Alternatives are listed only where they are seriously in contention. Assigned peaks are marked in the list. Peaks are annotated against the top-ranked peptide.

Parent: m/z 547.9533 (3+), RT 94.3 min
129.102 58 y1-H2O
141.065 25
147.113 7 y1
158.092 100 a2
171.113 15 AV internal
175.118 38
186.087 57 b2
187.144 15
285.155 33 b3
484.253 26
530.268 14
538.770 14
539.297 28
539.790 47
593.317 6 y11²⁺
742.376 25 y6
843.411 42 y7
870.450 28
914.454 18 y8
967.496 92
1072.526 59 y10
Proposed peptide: NAVATLGTATSEEHLK (confidence 99%)
Bonds covered: 8 of 15 | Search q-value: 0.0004 | Protein: DNA primase (dnaG, P0A118) | Position in protein: 282-297 | Protein's organism: Pseudomonas putida | Order not fixed by the main ion series: N1-A2, A4-T5, G7-T8, S11-L15

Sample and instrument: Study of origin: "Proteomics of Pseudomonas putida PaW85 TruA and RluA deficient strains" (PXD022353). The analysed material came from Pseudomonas putida KT2440. Protein digestion was performed with trypsin. Spectra from LTQ Orbitrap XL.